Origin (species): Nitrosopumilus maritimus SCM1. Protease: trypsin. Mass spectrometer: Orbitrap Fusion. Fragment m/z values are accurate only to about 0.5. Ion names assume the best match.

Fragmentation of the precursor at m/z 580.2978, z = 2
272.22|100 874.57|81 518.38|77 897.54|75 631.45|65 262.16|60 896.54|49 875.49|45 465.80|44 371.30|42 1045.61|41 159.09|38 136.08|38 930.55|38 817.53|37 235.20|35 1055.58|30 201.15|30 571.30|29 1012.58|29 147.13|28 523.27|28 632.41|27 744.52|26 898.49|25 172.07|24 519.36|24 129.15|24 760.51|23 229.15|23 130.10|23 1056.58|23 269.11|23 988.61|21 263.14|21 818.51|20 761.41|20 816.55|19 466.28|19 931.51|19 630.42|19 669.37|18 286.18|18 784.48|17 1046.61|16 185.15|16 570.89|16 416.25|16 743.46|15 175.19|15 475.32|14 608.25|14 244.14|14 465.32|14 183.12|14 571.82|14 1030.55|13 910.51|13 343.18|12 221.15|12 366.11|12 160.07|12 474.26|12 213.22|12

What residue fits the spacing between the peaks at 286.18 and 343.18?
The match is glycine (G): gap 57.00, residue mass 57.02.

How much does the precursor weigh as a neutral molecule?
Subtract 1.00728 from the m/z and multiply the result by 2: 1158.581 Da.

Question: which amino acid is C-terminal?
That is arginine (R).

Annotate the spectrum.
y1 (175.19) | y2 (272.22) | y3 (371.30) | y4 (518.38) | y5 (631.45) | y6 (760.51) | y7 (817.53) | y8 (874.57) | y9 (988.61) | y10 (1045.61) | b2 (172.07) | b3 (286.18) | b4 (343.18) | y6-NH3 (743.46) | b3-NH3 (269.11) | p-H2O++ (571.30) | y4 isotope (519.36) | y5 isotope (632.41) | y7 isotope (818.51) | y8 isotope (875.49) | y10 isotope (1046.61)

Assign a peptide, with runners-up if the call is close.
NGNGGELFVPR
Match probability: 0.99

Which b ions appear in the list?
b2, b3 and b4.